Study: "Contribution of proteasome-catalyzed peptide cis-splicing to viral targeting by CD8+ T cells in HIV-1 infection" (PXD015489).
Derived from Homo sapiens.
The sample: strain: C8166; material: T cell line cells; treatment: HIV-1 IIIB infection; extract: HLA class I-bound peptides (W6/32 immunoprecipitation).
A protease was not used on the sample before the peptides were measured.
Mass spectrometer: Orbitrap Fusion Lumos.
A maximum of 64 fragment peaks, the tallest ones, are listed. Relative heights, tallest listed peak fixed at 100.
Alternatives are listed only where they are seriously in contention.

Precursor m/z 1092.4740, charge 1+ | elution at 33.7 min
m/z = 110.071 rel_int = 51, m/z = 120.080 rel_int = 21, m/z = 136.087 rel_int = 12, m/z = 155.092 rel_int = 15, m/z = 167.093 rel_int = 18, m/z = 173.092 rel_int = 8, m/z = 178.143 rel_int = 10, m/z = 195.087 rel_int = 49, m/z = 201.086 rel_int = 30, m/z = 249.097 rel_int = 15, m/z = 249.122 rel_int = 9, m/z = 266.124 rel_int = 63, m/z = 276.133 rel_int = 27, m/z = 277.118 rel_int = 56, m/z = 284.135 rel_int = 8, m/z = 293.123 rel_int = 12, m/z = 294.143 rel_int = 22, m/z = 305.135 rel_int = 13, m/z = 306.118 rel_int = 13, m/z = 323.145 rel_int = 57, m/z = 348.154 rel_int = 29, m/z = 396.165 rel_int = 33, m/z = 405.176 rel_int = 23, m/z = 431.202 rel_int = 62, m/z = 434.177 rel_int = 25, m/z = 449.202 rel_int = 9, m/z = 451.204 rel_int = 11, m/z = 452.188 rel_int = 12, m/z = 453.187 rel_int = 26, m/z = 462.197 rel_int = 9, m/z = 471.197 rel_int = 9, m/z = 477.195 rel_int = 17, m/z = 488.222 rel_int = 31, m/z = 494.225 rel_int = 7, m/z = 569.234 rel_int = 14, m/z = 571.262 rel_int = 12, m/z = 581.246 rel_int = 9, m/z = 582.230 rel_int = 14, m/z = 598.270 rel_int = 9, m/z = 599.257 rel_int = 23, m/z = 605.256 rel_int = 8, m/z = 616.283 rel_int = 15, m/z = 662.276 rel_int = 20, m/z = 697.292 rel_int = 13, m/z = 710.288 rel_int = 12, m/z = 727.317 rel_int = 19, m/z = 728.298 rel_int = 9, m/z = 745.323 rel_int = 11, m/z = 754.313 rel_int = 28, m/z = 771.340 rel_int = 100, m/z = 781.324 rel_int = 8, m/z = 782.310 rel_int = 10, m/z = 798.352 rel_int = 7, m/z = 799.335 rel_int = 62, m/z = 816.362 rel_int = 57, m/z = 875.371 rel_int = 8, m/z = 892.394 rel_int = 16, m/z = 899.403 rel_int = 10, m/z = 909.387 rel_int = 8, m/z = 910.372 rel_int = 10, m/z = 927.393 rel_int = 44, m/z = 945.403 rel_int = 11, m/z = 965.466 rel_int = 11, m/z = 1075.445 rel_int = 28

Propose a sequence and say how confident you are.
AEFEQGHQF, confident, 99%

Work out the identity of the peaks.
imm. H 110.071 | imm. F 120.080 | int GH-28 167.093 | a2 173.092 | int GH 195.087 | b2 201.086 | int EF-28 249.122 | int HQ 266.124 | y2-18 276.133 | int EF 277.118 | y2 294.143 | int QGH 323.145 | b3 348.154 | int FEQ 405.176 | y3 431.202 | a4 449.202 | int QGHQ 451.204 | int EQGH 452.188 | int FEQG 462.197 | y4-17 471.197 | b4 477.195 | y4 488.222 | y5-17 599.257 | b5 605.256 | y5 616.283 | b6 662.276 | y6-18 727.317 | y6-17 728.298 | y6 745.323 | a7 771.340 | b7-18 781.324 | b7-17 782.310 | b7 799.335 | y7-17 875.371 | y7 892.394 | a8 899.403 | b8-18 909.387 | b8-17 910.372 | b8 927.393 | precursor-17 1075.445